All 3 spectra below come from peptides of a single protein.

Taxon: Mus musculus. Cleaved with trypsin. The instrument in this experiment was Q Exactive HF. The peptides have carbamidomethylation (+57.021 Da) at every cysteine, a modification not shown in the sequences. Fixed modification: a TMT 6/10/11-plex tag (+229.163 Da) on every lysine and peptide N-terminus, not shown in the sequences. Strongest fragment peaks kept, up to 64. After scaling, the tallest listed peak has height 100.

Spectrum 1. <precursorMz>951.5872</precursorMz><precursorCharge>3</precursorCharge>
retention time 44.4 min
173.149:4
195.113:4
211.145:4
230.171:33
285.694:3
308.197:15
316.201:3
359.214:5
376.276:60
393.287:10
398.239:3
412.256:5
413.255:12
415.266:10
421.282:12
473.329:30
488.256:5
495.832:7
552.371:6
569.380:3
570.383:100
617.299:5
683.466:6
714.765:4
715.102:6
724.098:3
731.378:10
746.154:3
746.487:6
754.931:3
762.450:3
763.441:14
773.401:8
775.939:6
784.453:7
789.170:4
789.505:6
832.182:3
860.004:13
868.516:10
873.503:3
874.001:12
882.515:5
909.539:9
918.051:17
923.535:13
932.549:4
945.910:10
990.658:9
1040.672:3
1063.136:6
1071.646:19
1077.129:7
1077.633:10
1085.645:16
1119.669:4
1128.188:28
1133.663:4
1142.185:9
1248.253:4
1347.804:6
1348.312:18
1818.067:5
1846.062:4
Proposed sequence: EEERPKPSRPVVPPLIPPK
Reliability: confident, 99%
Peak labels:
m/z 195.113: int(PP)
m/z 211.145: int(PL)
m/z 230.171: whole tag
m/z 285.694: y3^2
m/z 308.197: int(PPL)
m/z 359.214: b1
m/z 376.276: y1
m/z 421.282: int(PPLI)
m/z 473.329: y2
m/z 488.256: b2
m/z 495.832: y7^2
m/z 552.371: y3-H2O
m/z 570.383: y3
m/z 617.299: b3
m/z 683.466: y4
m/z 746.154: y16^3
m/z 746.487: y16^3 isotope
m/z 773.401: b4
m/z 775.939: b9-NH3^2
m/z 784.453: b9^2
m/z 789.170: y17^3
m/z 789.505: y17^3 isotope
m/z 832.182: y18^3
m/z 873.503: b11-H2O^2
m/z 874.001: b11-NH3^2
m/z 882.515: b11^2
m/z 923.535: b12-NH3^2
m/z 945.910: prec-NH3^3
m/z 990.658: y7
m/z 1040.672: y15^2
m/z 1077.129: b15-NH3^2
m/z 1077.633: b15-NH3^2 isotope
m/z 1085.645: b15^2
m/z 1133.663: b16-NH3^2
m/z 1142.185: b16^2
m/z 1846.062: b12-NH3

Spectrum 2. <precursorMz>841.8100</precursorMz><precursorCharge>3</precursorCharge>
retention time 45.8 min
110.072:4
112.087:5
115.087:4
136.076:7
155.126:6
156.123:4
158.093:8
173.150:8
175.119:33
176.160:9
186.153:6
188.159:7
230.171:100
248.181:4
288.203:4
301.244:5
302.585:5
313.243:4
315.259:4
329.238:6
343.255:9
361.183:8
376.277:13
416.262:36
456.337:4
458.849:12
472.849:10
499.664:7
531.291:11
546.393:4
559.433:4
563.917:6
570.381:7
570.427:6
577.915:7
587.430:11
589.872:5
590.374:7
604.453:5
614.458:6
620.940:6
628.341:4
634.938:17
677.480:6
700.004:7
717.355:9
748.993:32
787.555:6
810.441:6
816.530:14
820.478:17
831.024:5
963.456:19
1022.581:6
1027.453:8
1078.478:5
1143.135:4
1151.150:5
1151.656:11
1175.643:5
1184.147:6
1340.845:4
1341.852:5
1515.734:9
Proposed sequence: KKPLNIDYM(ox)GEDQLR
Reliability: fairly confident, 90%
Peak labels:
m/z 112.087: immonium R-NH3
m/z 136.076: immonium Y
m/z 158.093: y1-NH3
m/z 175.119: y1
m/z 230.171: whole tag
m/z 288.203: y2
m/z 416.262: y3
m/z 472.849: b2^2
m/z 531.291: y4
m/z 559.433: a1
m/z 577.915: b4^2
m/z 587.430: b1
m/z 634.938: b5^2
m/z 717.355: y6
m/z 748.993: b7^2
m/z 820.478: prec-CH4SO^3
m/z 963.456: y8-CH4SO
m/z 1027.453: y8
m/z 1078.478: y9-CH4SO

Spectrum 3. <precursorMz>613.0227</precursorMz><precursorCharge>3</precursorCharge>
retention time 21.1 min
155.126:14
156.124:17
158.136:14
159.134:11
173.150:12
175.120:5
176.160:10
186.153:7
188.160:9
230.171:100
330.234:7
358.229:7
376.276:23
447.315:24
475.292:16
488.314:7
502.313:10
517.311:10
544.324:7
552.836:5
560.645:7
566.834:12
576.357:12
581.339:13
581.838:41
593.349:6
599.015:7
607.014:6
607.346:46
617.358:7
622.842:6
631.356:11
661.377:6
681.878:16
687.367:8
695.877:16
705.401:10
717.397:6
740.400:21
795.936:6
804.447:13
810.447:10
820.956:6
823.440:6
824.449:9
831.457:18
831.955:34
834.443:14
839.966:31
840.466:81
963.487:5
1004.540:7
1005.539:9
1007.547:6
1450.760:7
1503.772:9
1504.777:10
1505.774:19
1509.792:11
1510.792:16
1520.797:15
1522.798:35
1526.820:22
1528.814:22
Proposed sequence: MRKEEEEAK
Reliability: confident, 99%
Peak labels:
m/z 230.171: whole tag
m/z 376.276: y1
m/z 447.315: y2
m/z 502.313: b4^2
m/z 517.311: b2
m/z 566.834: b5^2
m/z 576.357: y3
m/z 607.014: prec-H2O^3
m/z 607.346: prec-NH3^3
m/z 622.842: b6-NH3^2
m/z 631.356: b6^2
m/z 687.367: b7-NH3^2
m/z 695.877: b7^2
m/z 705.401: y4
m/z 834.443: y5
m/z 963.487: y6

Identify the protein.
Troponin T, slow skeletal muscle (Tnnt1, O88346).

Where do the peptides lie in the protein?
EEERPKPSRPVVPPLIPPK (36-54), MRKEEEEAK (133-141), KKPLNIDYMGEDQLR (190-204).

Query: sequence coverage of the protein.
43/262 residues (16%).